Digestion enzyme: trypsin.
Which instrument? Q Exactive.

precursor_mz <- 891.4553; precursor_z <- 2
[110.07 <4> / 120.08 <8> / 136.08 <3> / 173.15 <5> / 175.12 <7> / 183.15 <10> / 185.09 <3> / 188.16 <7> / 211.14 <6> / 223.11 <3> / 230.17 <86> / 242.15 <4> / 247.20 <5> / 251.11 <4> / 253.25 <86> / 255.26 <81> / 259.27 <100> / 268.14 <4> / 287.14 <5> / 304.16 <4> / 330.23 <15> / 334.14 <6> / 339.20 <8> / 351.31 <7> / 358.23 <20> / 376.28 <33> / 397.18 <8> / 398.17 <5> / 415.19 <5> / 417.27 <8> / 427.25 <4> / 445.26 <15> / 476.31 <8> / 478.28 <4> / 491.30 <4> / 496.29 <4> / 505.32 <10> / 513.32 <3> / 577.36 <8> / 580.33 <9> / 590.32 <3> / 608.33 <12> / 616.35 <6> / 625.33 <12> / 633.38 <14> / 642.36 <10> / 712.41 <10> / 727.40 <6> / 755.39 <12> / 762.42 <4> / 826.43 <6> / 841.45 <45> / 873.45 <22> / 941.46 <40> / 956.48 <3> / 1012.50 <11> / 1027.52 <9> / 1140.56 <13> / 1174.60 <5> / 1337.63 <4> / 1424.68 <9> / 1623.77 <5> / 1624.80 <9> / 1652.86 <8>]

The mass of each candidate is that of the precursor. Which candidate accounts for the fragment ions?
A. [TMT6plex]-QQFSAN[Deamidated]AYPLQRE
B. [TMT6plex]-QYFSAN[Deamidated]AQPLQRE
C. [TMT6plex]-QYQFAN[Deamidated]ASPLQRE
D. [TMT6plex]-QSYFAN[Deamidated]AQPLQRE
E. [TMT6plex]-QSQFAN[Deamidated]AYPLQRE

D, peptide [TMT6plex]-QSYFAN[Deamidated]AQPLQRE. The counts of b and y ions that match are 5 for A, 12 for B, 5 for C, 15 for D and 7 for E.

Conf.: 99%
What each peak is: F immonium at 120.08 | Y immonium at 136.08 | cleaved tag at 230.17 | y2-NH3 at 287.14 | y2 at 304.16 | a1 at 330.23 | FAN[Deamidated] internal at 334.14 | QPL internal at 339.20 | b1 at 358.23 | SYF internal at 398.17 | y3-NH3 at 415.19 | a2 at 417.27 | b2-H2O at 427.25 | b2 at 445.26 | a3 at 580.33 | b3-H2O at 590.32 | b3 at 608.33 | y5-NH3 at 625.33 | y5 at 642.36 | a4 at 727.40 | b4 at 755.39 | b5 at 826.43 | y7 at 841.45 | b6 at 941.46 | y8 at 956.48 | b7 at 1012.50 | y9 at 1027.52 | b8 at 1140.56 | y10 at 1174.60 | y12 at 1424.68